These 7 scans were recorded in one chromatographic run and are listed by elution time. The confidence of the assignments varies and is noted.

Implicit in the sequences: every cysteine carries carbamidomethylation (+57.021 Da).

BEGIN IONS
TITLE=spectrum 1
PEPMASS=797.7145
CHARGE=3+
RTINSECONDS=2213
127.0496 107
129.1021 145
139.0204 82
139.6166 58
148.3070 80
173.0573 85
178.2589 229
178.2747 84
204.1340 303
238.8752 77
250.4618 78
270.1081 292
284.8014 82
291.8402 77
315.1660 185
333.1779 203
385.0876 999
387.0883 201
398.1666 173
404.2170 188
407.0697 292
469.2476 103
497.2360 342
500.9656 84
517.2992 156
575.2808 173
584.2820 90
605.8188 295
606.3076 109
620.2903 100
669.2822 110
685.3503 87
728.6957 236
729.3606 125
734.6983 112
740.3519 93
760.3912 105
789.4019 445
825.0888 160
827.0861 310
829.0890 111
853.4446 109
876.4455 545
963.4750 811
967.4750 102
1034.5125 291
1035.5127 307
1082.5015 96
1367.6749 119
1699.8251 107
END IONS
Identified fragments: 204.1340 y2 +GK, 333.1779 y3 +E, 404.2170 y4 +A, 517.2992 y5 +L, 789.4019 y8 +GSQ, 876.4455 y9 +S, 963.4750 y10 +S, 1034.5125 y11 +A, 173.0573 b2 +GD, 270.1081 b3 +P, 669.2822 b7, 1082.5015 b11, 129.1021 y1-H2O, 315.1660 y3-H2O, 398.1666 PGDQ internal, 497.2360 PGDQV internal, 1035.5127 y11 iso1
Peptide candidates: {"GDPGDQVKVEGSSTASSGSQLAEGK": "almost certain, 99%"}

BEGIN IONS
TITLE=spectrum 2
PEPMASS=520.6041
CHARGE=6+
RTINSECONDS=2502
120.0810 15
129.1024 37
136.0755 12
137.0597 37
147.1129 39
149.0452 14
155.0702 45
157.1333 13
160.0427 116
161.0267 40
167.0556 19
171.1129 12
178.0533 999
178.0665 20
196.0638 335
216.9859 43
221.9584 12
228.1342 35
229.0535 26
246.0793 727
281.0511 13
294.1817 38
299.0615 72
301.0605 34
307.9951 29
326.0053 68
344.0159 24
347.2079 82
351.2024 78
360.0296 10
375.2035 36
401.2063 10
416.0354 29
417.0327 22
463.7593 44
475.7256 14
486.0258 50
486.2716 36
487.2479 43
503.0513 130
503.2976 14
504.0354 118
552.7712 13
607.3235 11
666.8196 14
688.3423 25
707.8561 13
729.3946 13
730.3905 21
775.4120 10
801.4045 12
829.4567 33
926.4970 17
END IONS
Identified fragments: 147.1129 y1 +K, 607.3235 y5, 801.4045 y7 +GH, 401.2063 y7++, 487.2479 y9++ +TA, 707.8561 y13++, 475.7256 b8++, 129.1024 y1-H2O, 926.4970 y17-H2O++, 666.8196 b12-H2O++, 157.1333 a2, 136.0755 imm. Y
Peptide candidates: {"ALNDHHVYLEGTLLKPNMVTAGHACTKK": "about even, 60%", "something unlisted": "about even, 40%"}

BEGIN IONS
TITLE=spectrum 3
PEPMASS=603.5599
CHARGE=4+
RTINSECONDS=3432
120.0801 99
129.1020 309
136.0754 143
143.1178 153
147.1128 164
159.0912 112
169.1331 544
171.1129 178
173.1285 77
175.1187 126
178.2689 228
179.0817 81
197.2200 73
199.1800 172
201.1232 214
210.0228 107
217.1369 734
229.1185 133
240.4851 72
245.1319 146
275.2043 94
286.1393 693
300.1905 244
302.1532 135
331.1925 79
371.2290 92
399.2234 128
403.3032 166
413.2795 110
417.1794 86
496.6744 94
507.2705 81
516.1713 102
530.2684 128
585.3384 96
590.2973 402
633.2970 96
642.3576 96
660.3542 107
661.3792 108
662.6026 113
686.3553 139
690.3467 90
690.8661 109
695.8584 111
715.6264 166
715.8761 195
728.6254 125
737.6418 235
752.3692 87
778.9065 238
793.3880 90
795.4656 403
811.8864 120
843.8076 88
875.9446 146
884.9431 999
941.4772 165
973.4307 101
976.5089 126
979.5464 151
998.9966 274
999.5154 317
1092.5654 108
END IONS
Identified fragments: 147.1128 y1 +K, 275.2043 y2 +K, 403.3032 y3 +K, 778.9065 y14++, 884.9431 y16++ +PD, 590.2973 y16+++, 941.4772 y17++ +L, 998.9966 y18++ +D, 245.1319 b2 +IM, 302.1532 b3 +G, 530.2684 b5 +LD, 129.1020 y1-H2O, 875.9446 y16-H2O++, 217.1369 a2, 286.1393 GLD internal, 399.2234 GLDL internal, 417.1794 MGLD internal, 120.0801 imm. F
Peptide candidates: {"IMGLDLPDGGHLTHGFMTDKKK": "highly likely, 90%"}

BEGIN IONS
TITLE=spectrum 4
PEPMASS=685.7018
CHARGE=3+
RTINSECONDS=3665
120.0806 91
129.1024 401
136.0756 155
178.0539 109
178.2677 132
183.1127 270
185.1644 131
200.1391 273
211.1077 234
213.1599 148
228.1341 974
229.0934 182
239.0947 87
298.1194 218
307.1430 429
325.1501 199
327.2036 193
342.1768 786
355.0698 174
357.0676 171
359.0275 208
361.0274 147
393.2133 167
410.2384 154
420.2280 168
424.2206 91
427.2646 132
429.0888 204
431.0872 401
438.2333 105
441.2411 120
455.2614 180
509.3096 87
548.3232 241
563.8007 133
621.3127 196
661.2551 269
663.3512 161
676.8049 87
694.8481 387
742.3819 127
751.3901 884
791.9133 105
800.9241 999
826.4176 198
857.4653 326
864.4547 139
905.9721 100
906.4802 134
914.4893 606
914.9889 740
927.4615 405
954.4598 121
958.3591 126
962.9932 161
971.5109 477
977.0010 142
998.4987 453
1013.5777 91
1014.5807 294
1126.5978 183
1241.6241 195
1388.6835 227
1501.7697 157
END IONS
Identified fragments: 307.1430 y2 +CK, 420.2280 y3 +L, 548.3232 y4 +K, 663.3512 y5 +D, 826.4176 y6 +Y, 927.4615 y7 +T, 998.4987 y8 +A, 1126.5978 y9 +K, 563.8007 y9++, 1241.6241 y10 +D, 621.3127 y10++, 1388.6835 y11 +F, 694.8481 y11++, 1501.7697 y12 +L, 751.3901 y12++, 800.9241 y13++ +V, 857.4653 y14++ +L, 914.4893 y15++ +N, 971.5109 y16++ +N, 228.1341 b2 +LN, 342.1768 b3 +N, 455.2614 b4 +L, 129.1024 y1-H2O, 742.3819 y12-H2O++, 791.9133 y13-H2O++, 905.9721 y15-NH3++, 962.9932 y16-NH3++, 211.1077 b2-NH3, 325.1501 b3-NH3, 438.2333 b4-NH3, 200.1391 a2, 427.2646 a4, 185.1644 LV-CO internal, 213.1599 LV internal, 229.0934 NN internal, 327.2036 NLV internal, 120.0806 imm. F, 136.0756 imm. Y, 906.4802 y15-NH3++ iso1, 914.9889 y15++ iso1
Peptide candidates: {"LNNLVLFDKATYDKLCK": "almost certain, 99%"}

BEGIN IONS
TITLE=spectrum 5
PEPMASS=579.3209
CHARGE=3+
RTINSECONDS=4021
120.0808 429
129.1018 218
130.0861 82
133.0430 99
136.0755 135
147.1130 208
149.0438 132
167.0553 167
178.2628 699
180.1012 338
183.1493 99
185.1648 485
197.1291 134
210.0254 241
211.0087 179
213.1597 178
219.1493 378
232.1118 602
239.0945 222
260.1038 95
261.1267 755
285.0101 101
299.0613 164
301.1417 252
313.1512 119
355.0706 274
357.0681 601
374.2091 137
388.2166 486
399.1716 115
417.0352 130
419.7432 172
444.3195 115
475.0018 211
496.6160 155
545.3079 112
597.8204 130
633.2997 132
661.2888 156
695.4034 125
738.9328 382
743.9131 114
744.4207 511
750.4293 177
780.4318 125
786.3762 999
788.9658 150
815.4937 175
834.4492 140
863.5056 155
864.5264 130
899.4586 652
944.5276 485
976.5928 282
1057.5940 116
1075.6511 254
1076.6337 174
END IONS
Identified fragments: 147.1130 y1 +K, 750.4293 y6, 863.5056 y7 +L, 976.5928 y8 +L, 1075.6511 y9 +V, 695.4034 y12++ +SNI, 738.9328 y13++ +S, 260.1038 b2 +CV, 661.2888 b6, 129.1018 y1-H2O, 130.0861 y1-NH3, 133.0430 a1, 232.1118 a2, 633.2997 a6, 120.0808 imm. F
Peptide candidates: {"CVSSNIVLLTQAFRK": "almost certain, 99%"}
Another precursor seems to contribute: IM(ox)LPWDPSGK, charge 2, m/z 580.29; its peaks: 261.1267 b2, 374.2091 b3, 388.2166 y4, 786.3762 y7, 899.4586 y8

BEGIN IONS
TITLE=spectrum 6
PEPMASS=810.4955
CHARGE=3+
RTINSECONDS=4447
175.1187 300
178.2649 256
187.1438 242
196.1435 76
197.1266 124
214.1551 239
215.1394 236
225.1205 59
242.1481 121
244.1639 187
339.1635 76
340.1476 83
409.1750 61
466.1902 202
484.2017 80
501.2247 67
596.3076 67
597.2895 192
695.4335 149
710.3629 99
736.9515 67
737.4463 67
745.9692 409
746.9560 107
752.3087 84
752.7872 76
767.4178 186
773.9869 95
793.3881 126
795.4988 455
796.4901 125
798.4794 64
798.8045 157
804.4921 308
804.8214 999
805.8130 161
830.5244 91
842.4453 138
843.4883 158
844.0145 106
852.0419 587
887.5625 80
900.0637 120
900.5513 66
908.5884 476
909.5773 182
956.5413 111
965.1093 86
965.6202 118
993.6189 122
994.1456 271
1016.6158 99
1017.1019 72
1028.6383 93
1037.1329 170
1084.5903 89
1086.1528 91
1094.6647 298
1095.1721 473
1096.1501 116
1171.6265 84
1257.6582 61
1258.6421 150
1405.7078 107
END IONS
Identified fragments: 175.1187 y1 +R, 695.4335 y12++, 745.9692 y13++ +T, 795.4988 y14++ +V, 852.0419 y15++ +L, 908.5884 y16++ +L, 965.1093 y17++ +L, 993.6189 y18++ +G, 1094.6647 y20++ +DS, 242.1481 b2 +QL, 501.2247 b5 +DSG, 736.9515 y13-H2O++, 737.4463 y13-NH3++, 900.0637 y16-NH3++, 1028.6383 y19-NH3++, 1086.1528 y20-NH3++, 225.1205 b2-NH3, 339.1635 b3-H2O, 340.1476 b3-NH3, 484.2017 b5-NH3, 596.3076 b6-H2O, 597.2895 b6-NH3, 710.3629 b7-NH3, 214.1551 a2, 804.4921 precursor-H2O+++, 804.8214 precursor-NH3+++, 197.1266 VP internal, 1095.1721 y20++ iso1
Peptide candidates: {"QLDSGLLLVTGPLVINRVPLRR": "highly likely, 90%"}

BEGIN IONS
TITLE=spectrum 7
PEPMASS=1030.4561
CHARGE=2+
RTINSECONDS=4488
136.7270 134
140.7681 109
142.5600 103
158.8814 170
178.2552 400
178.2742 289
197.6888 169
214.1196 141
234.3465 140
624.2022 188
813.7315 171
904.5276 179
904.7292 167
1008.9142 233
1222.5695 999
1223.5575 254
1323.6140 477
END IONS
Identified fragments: 1222.5695 y11, 1323.6140 y12 +T, 624.2022 b5
Peptide candidates: {"FDSNCITPGTEFMDNLAK": "about even, 60%", "something unlisted": "about even, 40%"}

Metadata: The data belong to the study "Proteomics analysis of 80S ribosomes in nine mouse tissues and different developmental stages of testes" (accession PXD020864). The sample originates from Mus musculus. 80S monosomes isolated; proteins extracted in urea buffer, trypsin digested, desalted on tC18 Sep-Pak; nanoLC (Easy-nLC 1200, PepMap C18 trap and 25 cm analytical column) coupled to Orbitrap Fusion Lumos. Sample details: material: liver; time: adult; extract: 80S ribosome (monosome) proteins. Protease for the digest: trypsin. Tandem mass spectra were obtained on Orbitrap Fusion Lumos by means of HCD fragmentation.